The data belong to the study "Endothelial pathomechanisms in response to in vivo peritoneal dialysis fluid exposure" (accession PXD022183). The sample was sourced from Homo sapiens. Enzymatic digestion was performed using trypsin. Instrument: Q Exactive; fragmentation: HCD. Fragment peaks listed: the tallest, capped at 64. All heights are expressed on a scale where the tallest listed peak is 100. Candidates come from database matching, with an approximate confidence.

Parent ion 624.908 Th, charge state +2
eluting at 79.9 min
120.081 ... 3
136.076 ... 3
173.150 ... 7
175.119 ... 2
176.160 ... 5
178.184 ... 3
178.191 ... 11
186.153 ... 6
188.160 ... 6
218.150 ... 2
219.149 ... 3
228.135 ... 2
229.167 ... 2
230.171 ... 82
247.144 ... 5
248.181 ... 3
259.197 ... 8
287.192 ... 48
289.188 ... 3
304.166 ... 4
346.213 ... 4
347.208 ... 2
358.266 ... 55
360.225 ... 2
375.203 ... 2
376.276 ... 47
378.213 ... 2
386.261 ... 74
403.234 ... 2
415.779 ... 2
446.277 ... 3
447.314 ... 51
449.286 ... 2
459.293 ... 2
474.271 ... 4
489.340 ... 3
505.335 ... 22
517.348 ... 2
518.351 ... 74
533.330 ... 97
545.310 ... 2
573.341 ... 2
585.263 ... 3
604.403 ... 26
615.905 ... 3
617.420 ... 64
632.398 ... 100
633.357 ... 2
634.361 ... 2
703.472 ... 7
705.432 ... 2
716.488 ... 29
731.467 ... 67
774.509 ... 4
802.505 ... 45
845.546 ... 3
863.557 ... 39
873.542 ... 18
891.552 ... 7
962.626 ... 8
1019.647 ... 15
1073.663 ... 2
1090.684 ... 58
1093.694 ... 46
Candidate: [TMT6plex]-GVFVVAAK[TMT6plex] (confident)
Chemical formula: C54[13C]8H103N11[15N]2O13 | Monoisotopic mass: 1247.8007 Da | Protein match: 3-ketoacyl-CoA thiolase, mitochondrial (ACAA2, P42765) | Protein positions: 6-13 | Neutral mass: 1247.801 Da
Ion assignments: 376.276 (y1), 447.314 (y2), 518.351 (y3), 617.420 (y4), 716.488 (y5), 863.557 (y6), 962.626 (y7), 287.192 (b1), 386.261 (b2), 533.330 (b3), 632.398 (b4), 731.467 (b5), 802.505 (b6), 873.542 (b7), 259.197 (a1), 358.266 (a2), 505.335 (a3), 604.403 (a4), 703.472 (a5), 774.509 (a6), 845.546 (a7), 615.905 (precursor-H2O++), 219.149 (internal VF-CO), 247.144 (internal VF), 346.213 (internal VFV), 120.081 (Imm-F), 230.171 (intact tag)